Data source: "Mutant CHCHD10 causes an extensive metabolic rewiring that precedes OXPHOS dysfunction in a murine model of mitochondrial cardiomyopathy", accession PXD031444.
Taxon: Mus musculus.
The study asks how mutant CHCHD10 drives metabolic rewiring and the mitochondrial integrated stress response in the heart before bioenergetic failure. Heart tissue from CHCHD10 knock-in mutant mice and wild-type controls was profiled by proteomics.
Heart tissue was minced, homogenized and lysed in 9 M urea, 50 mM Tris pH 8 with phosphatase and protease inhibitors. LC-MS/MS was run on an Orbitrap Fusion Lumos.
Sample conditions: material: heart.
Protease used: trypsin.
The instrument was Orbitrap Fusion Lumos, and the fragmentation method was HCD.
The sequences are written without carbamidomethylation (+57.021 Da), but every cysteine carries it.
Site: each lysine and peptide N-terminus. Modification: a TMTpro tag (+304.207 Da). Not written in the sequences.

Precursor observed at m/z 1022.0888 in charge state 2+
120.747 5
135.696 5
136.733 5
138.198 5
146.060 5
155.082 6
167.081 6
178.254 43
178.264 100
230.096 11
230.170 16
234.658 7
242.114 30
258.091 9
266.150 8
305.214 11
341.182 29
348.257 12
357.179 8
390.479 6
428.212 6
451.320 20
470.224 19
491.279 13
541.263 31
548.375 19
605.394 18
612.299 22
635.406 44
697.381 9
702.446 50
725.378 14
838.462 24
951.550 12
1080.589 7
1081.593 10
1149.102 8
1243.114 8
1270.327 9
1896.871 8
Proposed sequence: ADSFLLENTLPSK
How sure: almost certain
Mods: only the fixed ones | Chemical formula: C80[13C]14H153N17[15N]4O28 | Precursor error: +4.2 ppm | Intensity explained: 27% | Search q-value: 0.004 | Neutral mass: 2042.163 Da | Order not shown by the fragments: A1-D2, S3-F4, N8-L10, P11-S12
Assigned peaks:
120.747 5 unknown
135.696 5 unknown
136.733 5 unknown
138.198 5 unknown
146.060 5 unknown
155.082 6 unknown
167.081 6 unknown
178.254 43 unknown
178.264 100 unknown
230.096 11 unknown
230.170 16 unknown
234.658 7 unknown
242.114 30 unknown
258.091 9 unknown
266.150 8 unknown
305.214 11 intact tag
341.182 29 unknown
348.257 12 a1
357.179 8 LEN internal
390.479 6 unknown
428.212 6 unknown
451.320 20 y1
470.224 19 unknown
491.279 13 b2
541.263 31 unknown
548.375 19 unknown
605.394 18 unknown
612.299 22 unknown
635.406 44 y3
697.381 9 a4
702.446 50 unknown
725.378 14 b4
838.462 24 b5
951.550 12 b6
1080.589 7 b7
1081.593 10 b7 M+1
1149.102 8 unknown
1243.114 8 unknown
1270.327 9 unknown
1896.871 8 unknown